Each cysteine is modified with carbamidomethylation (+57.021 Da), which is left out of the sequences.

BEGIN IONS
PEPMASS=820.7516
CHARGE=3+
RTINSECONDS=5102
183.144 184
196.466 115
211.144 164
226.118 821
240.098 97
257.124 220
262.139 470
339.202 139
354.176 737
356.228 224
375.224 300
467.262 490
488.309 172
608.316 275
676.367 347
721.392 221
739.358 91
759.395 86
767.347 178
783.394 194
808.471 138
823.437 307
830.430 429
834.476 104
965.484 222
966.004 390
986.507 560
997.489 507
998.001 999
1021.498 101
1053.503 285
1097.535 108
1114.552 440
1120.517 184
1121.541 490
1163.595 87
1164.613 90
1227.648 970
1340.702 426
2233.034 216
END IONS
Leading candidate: LPQQPGQM[Oxidation]SHILQYFGMLLDK (prob. 99%)
Elemental formula: C111H174N28O31S2
From protein: Clathrin heavy chain (SMACR_05963, A0A8S8ZQY1)
Peaks accounted for: 211.144 [b2]; 226.118 [internal PQ]; 257.124 [internal QQ]; 262.139 [y2]; 339.202 [b3]; 354.176 [internal PQQ]; 375.224 [y3]; 467.262 [b4]; 488.309 [y4]; 676.367 [y6]; 823.437 [y7]; 986.507 [y8]; 997.489 [y17^2]; 1097.535 [y9-NH3]; 1114.552 [y9]; 1120.517 [b10]; 1227.648 [y10]

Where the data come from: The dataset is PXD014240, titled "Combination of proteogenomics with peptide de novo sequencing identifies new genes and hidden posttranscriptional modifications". Origin (species): Sordaria macrospora. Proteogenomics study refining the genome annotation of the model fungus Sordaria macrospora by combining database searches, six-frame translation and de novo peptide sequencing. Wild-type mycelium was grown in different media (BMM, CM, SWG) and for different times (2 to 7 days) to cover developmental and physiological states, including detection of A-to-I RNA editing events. The sample: strain: R19027 (wild type); genotype: wild type; genome: PRJNA391581; material: mycelium; time: 7 days; medium: BMM liquid medium; method: trypsin digestion, pH 8. The digesting enzyme was trypsin.